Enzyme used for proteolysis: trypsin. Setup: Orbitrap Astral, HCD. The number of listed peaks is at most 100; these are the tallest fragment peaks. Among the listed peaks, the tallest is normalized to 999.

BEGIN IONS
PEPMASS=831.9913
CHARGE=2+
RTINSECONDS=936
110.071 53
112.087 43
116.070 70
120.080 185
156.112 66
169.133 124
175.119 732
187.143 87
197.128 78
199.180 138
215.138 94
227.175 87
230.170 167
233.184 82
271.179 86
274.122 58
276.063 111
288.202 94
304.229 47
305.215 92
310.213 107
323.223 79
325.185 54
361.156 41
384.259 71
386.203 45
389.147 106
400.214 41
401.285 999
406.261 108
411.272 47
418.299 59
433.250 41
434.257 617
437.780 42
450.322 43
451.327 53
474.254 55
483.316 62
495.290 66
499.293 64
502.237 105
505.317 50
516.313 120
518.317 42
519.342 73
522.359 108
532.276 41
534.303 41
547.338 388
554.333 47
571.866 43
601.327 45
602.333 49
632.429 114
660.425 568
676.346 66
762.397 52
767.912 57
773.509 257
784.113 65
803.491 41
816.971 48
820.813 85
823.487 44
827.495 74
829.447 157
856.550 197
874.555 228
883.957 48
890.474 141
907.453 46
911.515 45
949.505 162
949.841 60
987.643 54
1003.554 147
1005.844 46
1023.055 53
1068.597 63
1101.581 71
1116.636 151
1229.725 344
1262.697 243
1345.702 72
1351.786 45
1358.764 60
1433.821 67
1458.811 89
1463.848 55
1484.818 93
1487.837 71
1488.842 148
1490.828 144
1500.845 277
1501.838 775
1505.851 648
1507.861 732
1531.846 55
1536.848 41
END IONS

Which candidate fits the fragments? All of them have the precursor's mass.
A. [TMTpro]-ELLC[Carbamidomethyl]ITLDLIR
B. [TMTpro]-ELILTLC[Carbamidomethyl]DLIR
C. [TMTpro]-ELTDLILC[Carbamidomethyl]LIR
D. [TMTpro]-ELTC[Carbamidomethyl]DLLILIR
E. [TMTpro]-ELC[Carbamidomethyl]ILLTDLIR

[TMTpro]-ELILTLC[Carbamidomethyl]DLIR (B). Matching b and y ions: 12 for A, 17 for B, 9 for C, 9 for D and 10 for E.

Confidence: 99%
Identified fragments: 175.12: y1, 288.20: y2, 401.29: y3, 516.31: y4, 676.35: y5, 890.47: y7, 1003.55: y8, 1116.64: y9, 1229.73: y10, 434.26: b1, 547.34: b2, 660.43: b3, 773.51: b4, 874.56: b5, 987.64: b6, 1262.70: b8, 1488.84: b10, 271.18: y2-17, 384.26: y3-17, 499.29: y4-17, 856.55: b5-18, 406.26: a1, 519.34: a2, 632.43: a3, 823.49: precursor-17(2+), 187.14: LT-28 internal, 197.13: LT-18 internal, 199.18: LI-28 internal, 215.14: LT internal, 227.18: LI internal, 274.12: LC[Carbamidomethyl] internal, 276.06: C[Carbamidomethyl]D internal, 389.15: LC[Carbamidomethyl]D internal, 112.09: immonium R-17, 305.22: cleaved tag